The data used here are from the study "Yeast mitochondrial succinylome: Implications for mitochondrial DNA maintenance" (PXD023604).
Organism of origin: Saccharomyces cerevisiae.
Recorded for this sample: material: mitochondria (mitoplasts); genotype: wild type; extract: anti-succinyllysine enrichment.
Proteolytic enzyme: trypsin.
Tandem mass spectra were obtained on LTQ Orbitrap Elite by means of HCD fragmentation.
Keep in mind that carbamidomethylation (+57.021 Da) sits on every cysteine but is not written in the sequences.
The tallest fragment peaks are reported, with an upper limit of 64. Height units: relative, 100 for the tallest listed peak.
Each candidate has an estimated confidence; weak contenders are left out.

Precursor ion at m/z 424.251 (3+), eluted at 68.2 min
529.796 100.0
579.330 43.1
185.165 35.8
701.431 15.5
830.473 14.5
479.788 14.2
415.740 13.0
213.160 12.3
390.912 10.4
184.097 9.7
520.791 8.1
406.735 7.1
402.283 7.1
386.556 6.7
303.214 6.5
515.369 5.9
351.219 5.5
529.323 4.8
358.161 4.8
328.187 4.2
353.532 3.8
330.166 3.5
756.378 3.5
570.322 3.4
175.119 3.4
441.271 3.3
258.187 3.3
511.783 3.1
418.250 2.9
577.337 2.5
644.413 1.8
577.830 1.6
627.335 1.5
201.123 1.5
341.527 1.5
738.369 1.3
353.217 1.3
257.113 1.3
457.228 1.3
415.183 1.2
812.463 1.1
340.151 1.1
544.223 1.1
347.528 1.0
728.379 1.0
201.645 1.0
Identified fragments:
175.12,y1
303.21,y2
402.28,y3
201.65,y3++
515.37,y4
258.19,y4++
644.41,y5
701.43,y6
351.22,y6++
830.47,y7
415.74,y7++
529.80,y8++
353.53,y8+++
579.33,y9++
386.56,y9+++
213.16,b2
441.27,b3
627.34,b5
756.38,b6
812.46,y7-H2O
406.74,y7-H2O++
520.79,y8-H2O++
738.37,b6-H2O
185.17,a2
728.38,a6
418.25,prec-H2O+++
328.19,int VK(succ)
330.17,int K(succ)E-CO
340.15,int K(succ)E-H2O
358.16,int K(succ)E
415.18,int K(succ)EG
457.23,int VK(succ)E
544.22,int K(succ)EGE
Shortlist:
1) LVK(succ)EGELVKR: 0.99
Molecular formula: C56H99N15O18
Theoretical neutral mass: 1269.7293 Da
Share of listed intensity explained: 85%
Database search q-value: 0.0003
From protein: ATP synthase subunit alpha, mitochondrial (ATP1, P07251)
Location: 118-127
Protein's organism: Saccharomyces cerevisiae